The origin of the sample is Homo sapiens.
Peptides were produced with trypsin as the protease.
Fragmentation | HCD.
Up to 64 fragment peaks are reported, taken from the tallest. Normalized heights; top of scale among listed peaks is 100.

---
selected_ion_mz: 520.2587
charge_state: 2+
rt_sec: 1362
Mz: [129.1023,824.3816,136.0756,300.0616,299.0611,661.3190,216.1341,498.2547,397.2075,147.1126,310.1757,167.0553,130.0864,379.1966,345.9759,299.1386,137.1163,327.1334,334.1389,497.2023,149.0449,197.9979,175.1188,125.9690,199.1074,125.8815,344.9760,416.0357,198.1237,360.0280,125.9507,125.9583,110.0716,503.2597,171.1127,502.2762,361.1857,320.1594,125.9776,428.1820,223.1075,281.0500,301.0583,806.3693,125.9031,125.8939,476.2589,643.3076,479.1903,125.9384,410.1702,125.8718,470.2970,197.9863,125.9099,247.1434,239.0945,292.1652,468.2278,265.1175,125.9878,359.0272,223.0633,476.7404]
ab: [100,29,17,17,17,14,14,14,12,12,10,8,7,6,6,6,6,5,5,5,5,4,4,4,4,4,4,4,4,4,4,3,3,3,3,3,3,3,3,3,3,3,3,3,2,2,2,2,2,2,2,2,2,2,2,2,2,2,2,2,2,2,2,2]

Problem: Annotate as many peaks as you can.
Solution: y1 = 147.1126 | y2 = 310.1757 | y3 = 397.2075 | y4 = 498.2547 | y5 = 661.3190 | y6 = 824.3816 | y7++ = 476.7404 | b2 = 216.1341 | b3 = 379.1966 | b5 = 643.3076 | y1-H2O = 129.1023 | y1-NH3 = 130.0864 | y2-H2O = 292.1652 | y6-H2O = 806.3693 | y7-NH3++ = 468.2278 | b2-H2O = 198.1237 | b2-NH3 = 199.1074 | b3-H2O = 361.1857 | int. YYT-H2O = 410.1702 | int. YYT = 428.1820 | imm. Y = 136.0756

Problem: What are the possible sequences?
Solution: {"SKYYTSYK": "99%"}

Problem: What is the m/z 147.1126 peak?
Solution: You are looking at y1 at m/z 147.1126, which corresponds to the last residue (K), charge 1+.

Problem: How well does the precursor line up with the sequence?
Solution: The calculated m/z comes out at 520.2584, for an error of +0.6 ppm.

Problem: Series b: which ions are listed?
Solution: b2, b3 and b5.